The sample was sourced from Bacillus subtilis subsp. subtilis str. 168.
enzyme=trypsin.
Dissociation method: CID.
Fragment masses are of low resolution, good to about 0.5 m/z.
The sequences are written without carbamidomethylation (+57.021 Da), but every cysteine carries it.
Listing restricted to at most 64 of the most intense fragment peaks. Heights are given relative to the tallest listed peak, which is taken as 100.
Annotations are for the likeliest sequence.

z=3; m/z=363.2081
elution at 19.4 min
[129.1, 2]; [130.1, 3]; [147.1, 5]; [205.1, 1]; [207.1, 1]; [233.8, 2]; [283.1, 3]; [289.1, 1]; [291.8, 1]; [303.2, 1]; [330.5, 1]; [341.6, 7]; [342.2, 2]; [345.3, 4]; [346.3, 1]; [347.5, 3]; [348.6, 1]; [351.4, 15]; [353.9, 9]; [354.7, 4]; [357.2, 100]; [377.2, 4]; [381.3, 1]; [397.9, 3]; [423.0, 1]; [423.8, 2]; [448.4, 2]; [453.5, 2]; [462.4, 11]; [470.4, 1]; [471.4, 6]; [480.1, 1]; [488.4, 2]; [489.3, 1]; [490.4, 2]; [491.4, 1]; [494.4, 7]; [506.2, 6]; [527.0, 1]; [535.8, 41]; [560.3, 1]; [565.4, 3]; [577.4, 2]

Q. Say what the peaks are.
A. {"147.1": "y1", "377.2": "y3", "506.2": "y4", "423.8": "y7(2+)", "129.1": "y1-H2O", "462.4": "b8-H2O(2+)", "357.2": "p-H2O(3+)"}

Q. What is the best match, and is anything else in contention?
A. QLRIAETEK
Certainty: 99%
Competing matches: none close

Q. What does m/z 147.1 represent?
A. The peak at m/z 147.1 is the ion y1, which here means the last residue (K), charge 1+.

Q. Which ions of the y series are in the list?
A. y1, y3, y4 and y7.